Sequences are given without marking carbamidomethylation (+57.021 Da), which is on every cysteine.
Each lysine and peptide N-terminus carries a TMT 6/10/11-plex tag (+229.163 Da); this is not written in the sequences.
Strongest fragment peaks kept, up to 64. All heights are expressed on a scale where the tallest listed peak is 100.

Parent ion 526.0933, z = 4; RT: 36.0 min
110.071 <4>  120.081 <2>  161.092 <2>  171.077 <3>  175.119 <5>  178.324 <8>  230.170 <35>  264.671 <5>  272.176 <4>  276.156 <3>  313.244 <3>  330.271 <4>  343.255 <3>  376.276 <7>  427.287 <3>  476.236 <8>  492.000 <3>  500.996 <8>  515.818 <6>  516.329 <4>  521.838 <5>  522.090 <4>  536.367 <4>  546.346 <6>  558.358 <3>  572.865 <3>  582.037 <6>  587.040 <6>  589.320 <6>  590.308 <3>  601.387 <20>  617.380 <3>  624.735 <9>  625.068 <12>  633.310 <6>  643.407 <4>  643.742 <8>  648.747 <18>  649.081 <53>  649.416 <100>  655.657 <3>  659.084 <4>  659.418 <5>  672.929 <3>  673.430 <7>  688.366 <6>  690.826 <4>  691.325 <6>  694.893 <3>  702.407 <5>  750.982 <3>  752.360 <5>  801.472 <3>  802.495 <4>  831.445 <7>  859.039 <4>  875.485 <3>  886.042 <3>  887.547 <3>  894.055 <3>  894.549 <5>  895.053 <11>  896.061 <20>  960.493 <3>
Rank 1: LSNKELKPQK - probable
Mods: only the fixed ones
Elemental formula: C84[13C]16H173N19[15N]4O24
Monoisotopic mass: 2100.3442 Da
Matched intensity: 20%
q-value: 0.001
From protein: DNA topoisomerase 2-alpha (TOP2A, P11388)
Species: Homo sapiens
Residues the ladder does not order: S2-E5, L6-K7, P8-Q9
Fragment assignments: tag ion at 230.17, b1 at 343.26, y1 at 376.28, b7³⁺ at 501.00, b5²⁺ at 515.82, a3 at 516.33, parent-NH3⁴⁺ at 521.84, parent-NH3⁴⁺ 13C at 522.09, y5²⁺ at 536.37, y9³⁺ at 587.04, y3 at 601.39, b7²⁺ at 750.98

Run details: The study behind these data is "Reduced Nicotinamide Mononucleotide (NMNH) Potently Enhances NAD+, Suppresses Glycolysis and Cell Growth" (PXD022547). The sample was taken from Homo sapiens. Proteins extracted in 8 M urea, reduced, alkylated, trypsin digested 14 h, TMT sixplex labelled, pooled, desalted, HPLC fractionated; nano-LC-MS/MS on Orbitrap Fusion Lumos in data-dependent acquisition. Sample details: material: cultured cells. Protein digestion was performed with trypsin. MS/MS on Orbitrap Fusion Lumos, fragmentation by HCD.